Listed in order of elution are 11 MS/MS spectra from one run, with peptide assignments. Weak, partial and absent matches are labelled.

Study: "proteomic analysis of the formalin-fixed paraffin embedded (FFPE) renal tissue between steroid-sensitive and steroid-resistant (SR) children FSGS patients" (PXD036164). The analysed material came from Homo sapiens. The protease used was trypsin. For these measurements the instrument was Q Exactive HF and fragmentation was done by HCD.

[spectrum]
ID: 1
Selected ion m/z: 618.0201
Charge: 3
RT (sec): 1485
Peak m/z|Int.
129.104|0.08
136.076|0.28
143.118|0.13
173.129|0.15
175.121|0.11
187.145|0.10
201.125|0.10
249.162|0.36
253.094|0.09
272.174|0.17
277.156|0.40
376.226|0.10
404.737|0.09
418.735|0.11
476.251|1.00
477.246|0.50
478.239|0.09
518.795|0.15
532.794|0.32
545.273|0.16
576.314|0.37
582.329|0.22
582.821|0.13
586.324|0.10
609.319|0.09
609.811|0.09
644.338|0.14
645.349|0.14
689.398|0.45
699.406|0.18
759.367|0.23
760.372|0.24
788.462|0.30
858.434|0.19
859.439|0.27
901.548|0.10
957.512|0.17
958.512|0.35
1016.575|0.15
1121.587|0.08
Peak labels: 175.121 -> y1+ +R | 477.246 -> y5+ | 576.314 -> y6+ +V | 689.398 -> y7+ +L | 788.462 -> y8+ +V | 901.548 -> y9+ +I | 1016.575 -> y10+ +D | 586.324 -> b5+ | 699.406 -> b6+ +I | 418.735 -> b7++ +H | 476.251 -> b8++ +D | 532.794 -> b9++ +I | 582.329 -> b10++ +V | 201.125 -> a2+ | 253.094 -> internal-HD
Rank 1: LDK(me)SQIHDIVLVGGSTR
Confidence: 0.65
Alternatives: LD(me)KSQIHDIVLVGGSTR (0.20); none of these (0.15)

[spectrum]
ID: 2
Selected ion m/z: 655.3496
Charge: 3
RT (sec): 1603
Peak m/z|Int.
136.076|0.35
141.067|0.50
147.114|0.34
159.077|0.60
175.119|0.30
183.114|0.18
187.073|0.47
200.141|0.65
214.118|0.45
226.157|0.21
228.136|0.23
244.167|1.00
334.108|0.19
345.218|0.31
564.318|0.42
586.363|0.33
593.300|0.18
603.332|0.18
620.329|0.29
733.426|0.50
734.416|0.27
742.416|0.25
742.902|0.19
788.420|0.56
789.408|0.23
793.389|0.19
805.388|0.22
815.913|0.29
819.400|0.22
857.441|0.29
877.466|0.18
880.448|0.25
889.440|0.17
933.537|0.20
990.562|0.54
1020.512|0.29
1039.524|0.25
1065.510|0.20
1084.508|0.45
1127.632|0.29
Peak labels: 175.119 -> y1+ +R | 788.420 -> y8+ | 1039.524 -> y10+ +GH(cam) | 819.400 -> y17++ | 214.118 -> b2+ +VN
Rank 1: VNINGGAVSLGH(cam)PIGMSGAR
Confidence: 0.40
Alternatives: none of these (0.60)

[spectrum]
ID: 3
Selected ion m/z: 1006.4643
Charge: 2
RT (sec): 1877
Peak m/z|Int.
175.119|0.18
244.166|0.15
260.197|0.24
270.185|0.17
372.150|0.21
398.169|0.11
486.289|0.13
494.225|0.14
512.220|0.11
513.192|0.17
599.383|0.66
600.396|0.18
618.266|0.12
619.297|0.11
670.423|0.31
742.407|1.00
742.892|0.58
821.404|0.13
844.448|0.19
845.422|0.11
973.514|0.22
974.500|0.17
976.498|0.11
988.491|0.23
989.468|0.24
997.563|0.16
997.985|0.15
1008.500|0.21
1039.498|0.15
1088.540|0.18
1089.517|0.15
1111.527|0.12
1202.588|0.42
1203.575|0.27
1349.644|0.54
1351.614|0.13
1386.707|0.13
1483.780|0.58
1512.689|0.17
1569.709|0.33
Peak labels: 844.448 -> y7+ | 973.514 -> y8+ +E | 1088.540 -> y9+ +D | 1202.588 -> y10+ +N | 1349.644 -> y11+ +F | 1512.689 -> y12+ +Y | 1569.709 -> y13+ +G | 372.150 -> b4+
Rank 1: AANDAGYFNDEM(cam)APIEVK
Confidence: 0.20
Alternatives: AANDAGYFNDEMAPIE(cam)VK (0.15); none of these (0.65)

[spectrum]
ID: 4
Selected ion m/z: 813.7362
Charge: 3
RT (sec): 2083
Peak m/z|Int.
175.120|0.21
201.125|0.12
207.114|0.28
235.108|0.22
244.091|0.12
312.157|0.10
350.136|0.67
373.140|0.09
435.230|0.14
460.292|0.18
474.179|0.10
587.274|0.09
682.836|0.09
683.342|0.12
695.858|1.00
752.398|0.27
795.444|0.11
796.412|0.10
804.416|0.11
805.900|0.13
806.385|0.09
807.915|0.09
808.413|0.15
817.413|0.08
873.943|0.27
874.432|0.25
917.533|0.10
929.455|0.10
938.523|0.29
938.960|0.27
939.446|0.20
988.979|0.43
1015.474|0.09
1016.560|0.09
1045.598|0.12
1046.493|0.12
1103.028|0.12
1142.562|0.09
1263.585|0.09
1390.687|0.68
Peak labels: 175.120 -> y1+ +R | 460.292 -> y4+ +TIA | 917.533 -> y8+ | 1390.687 -> y12+ | 695.858 -> y12++ | 752.398 -> y13++ +L | 873.943 -> y15++ +DQ | 988.979 -> y17++ +TE | 1103.028 -> y19++ +DL | 235.108 -> b2+ +YA | 350.136 -> b3+ +D | 807.915 -> y14-NH3++ | 929.455 -> y16-H2O++ | 207.114 -> a2+ | 201.125 -> internal-SL | 244.091 -> internal-DQ | 808.413 -> y14-NH3++ isotope
Rank 1: YADLTEDQLPSC(cam)ESLK(me)DTIAR
Confidence: 0.30
Alternatives: YADLTEDQLPSC(cam)ESLKD(me)TIAR (0.10); none of these (0.60)

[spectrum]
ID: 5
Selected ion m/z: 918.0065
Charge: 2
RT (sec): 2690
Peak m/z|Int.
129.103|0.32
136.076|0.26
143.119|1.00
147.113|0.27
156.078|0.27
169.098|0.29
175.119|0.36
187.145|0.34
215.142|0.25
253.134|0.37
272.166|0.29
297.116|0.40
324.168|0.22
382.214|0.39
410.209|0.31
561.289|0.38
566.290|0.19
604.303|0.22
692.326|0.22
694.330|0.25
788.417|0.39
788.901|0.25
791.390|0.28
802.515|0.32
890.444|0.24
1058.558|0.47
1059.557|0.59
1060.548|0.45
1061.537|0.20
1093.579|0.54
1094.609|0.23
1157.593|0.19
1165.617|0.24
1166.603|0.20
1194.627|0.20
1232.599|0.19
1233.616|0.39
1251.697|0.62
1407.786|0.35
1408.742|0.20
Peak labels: 147.113 -> y1+ +K | 802.515 -> y8+ | 1251.697 -> y12+ | 1407.786 -> y13+ +K(fo) | 788.417 -> b15++ | 129.103 -> y1-H2O+ | 297.116 -> b3-H2O+ | 410.209 -> b4-H2O+ | 566.290 -> b5-H2O+ | 136.076 -> immonium Y
Rank 1: EQGLK(fo)GTYQGLTATVLK
Confidence: 0.40
Alternatives: none of these (0.60)

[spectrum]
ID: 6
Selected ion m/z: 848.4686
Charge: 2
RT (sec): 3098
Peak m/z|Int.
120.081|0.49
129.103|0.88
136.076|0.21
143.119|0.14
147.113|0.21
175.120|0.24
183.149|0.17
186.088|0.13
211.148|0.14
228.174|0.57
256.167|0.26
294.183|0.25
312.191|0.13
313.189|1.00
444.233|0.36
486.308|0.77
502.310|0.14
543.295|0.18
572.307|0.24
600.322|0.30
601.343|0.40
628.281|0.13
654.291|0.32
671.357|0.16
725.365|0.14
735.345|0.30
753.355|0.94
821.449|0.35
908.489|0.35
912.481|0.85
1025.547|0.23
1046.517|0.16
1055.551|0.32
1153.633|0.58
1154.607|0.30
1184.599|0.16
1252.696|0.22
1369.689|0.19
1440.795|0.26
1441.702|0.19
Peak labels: 175.120 -> y1+ +R | 486.308 -> y4+ +PTL | 601.343 -> y5+ +D | 912.481 -> y8+ +PVD | 1153.633 -> y11+ +GAL | 1252.696 -> y12+ +V | 256.167 -> b2+ +(cam)-VV | 313.189 -> b3+ +G | 444.233 -> b4+ +M | 543.295 -> b5+ +V | 600.322 -> b6+ +G | 671.357 -> b7+ +A | 129.103 -> a1+ | 228.174 -> a2+ | 294.183 -> internal-PTL-H2O | 312.191 -> internal-PTL
Rank 1: (cam)-VVGMVGALPVDDPTLR
Confidence: 0.75
Alternatives: none of these (0.25)

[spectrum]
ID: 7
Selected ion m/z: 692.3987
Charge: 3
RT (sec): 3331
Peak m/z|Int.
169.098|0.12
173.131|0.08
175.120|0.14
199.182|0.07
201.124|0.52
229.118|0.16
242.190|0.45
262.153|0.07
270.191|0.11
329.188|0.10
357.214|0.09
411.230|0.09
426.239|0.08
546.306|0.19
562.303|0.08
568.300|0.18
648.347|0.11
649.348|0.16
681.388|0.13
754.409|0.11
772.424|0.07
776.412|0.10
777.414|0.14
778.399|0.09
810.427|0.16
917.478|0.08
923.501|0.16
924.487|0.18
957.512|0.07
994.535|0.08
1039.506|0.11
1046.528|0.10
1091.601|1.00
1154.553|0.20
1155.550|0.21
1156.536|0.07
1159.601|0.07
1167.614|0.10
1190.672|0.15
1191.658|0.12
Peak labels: 175.120 -> y1+ +R | 568.300 -> y5+ | 681.388 -> y6+ +I | 810.427 -> y7+ +E | 923.501 -> y8+ +L | 994.535 -> y9+ +A | 1091.601 -> y10+ +P | 546.306 -> y10++ | 1190.672 -> y11+ +V | 357.214 -> b3+ +K(fo)IS | 772.424 -> b7+ | 426.239 -> b4-H2O+ | 754.409 -> b7-H2O+ | 242.190 -> a2+ | 169.098 -> internal-PA | 173.131 -> internal-IS-CO | 201.124 -> internal-IS
Rank 1: K(fo)ISSIQSIVPALEIANAHR
Confidence: 0.45
Alternatives: (fo)-KISSIQSIVPALEIANAHR (0.40)

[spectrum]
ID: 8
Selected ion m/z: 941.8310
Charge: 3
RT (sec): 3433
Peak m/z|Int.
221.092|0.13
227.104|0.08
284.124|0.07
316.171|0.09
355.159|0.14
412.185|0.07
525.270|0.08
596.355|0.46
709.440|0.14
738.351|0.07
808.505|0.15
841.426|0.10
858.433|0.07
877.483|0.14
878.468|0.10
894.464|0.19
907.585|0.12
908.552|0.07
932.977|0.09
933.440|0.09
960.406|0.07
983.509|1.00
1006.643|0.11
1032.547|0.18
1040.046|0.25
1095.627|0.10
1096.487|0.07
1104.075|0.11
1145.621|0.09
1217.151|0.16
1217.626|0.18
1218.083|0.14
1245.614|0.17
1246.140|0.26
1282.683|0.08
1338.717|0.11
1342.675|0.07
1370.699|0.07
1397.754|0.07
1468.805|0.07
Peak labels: 596.355 -> y6+ | 709.440 -> y7+ +I | 808.505 -> y8+ +V | 907.585 -> y9+ +V | 1006.643 -> y10+ +V | 1338.717 -> y13+ +GC(cam)D | 877.483 -> y16++ +C(cam)LK(me) | 983.509 -> y18++ +PD | 1040.046 -> y19++ +L | 1104.075 -> y20++ +Q | 1217.151 -> y22++ +PE | 221.092 -> b2+ +GY | 858.433 -> b8+ | 316.171 -> b3-H2O+ | 841.426 -> b8-NH3+ | 227.104 -> internal-PE | 284.124 -> internal-GPE | 355.159 -> internal-PEQ | 412.185 -> internal-GPEQ
Rank 1: GYLGPEQLPDC(cam)LK(me)GC(cam)DVVVIPAGVPR
Confidence: 0.35
Alternatives: none of these (0.65)

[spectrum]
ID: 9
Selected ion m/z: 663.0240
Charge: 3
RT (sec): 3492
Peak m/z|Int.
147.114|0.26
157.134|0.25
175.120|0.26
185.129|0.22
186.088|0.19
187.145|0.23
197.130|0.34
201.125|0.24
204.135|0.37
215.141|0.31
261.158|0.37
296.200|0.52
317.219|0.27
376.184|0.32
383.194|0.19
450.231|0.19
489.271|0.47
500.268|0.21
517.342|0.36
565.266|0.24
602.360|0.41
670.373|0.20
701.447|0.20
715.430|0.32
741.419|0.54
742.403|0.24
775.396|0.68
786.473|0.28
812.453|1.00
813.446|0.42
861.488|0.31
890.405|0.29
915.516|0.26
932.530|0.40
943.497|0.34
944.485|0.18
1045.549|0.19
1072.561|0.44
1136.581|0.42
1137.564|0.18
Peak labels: 147.114 -> y1+ +K | 261.158 -> y2+ +N | 376.184 -> y3+ +D | 489.271 -> y4+ +L | 602.360 -> y5+ +I | 715.430 -> y6+ +L | 786.473 -> y7+ +A | 915.516 -> y8+ +E | 500.268 -> b4+ | 670.373 -> b6+ +LG | 741.419 -> b7+ +A | 812.453 -> b8+ +A | 943.497 -> b9+ +M
Rank 1: K(me)IEDLGAAMEEALILDNK
Confidence: 0.50
Alternatives: KIE(me)DLGAAMEEALILDNK (0.20); KIED(me)LGAAMEEALILDNK (0.15)

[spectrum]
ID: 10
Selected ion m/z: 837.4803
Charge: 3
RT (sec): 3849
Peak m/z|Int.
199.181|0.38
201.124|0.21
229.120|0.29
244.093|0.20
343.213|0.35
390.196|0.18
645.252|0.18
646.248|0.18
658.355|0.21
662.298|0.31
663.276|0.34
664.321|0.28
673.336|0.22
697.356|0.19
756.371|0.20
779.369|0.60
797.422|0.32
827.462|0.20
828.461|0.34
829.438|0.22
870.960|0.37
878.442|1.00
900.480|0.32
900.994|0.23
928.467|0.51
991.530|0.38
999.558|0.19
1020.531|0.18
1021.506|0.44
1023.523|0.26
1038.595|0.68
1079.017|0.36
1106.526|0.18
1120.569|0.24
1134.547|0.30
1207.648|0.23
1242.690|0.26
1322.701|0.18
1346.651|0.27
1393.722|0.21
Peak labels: 343.213 -> y3+ +PAR | 658.355 -> y6+ +TVD | 828.461 -> y8+ +GI | 1038.595 -> y10+ +PI | 1242.690 -> y12+ +GF | 827.462 -> b8+ | 999.558 -> b10+ +TA
Rank 1: K(me)TLIANDGTALGVGFPIGITVDPAR
Confidence: 0.25
Alternatives: KTLIAND(me)GTALGVGFPIGITVDPAR (0.10); none of these (0.65)

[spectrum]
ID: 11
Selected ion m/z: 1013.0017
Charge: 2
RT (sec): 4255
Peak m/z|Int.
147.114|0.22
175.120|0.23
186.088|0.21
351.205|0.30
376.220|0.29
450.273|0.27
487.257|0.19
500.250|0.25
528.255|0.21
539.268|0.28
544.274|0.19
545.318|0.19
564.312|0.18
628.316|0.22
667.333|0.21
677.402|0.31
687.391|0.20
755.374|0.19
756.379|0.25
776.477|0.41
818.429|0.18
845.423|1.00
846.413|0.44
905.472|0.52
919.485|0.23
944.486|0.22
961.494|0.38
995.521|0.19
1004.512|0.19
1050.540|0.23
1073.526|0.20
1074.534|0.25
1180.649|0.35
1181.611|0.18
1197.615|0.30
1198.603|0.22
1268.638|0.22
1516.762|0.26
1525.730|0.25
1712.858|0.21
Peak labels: 147.114 -> y1+ +K | 545.318 -> y4+ +EIK(fo) | 687.391 -> y6+ +AA | 818.429 -> y7+ +M | 919.485 -> y8+ +T | 1050.540 -> y9+ +M | 1197.615 -> y10+ +F | 1268.638 -> y11+ +A | 1525.730 -> y13+ +EQ | 186.088 -> b2+ +NA | 500.250 -> b5+ +TNV
Rank 1: NATNVEQAFMTMAAEIK(fo)K
Confidence: 0.25
Alternatives: NATNVEQAFMT(fo)MAAEIKK (0.20); NATNVEQAFMTMAAEIKK(fo) (0.15); none of these (0.40)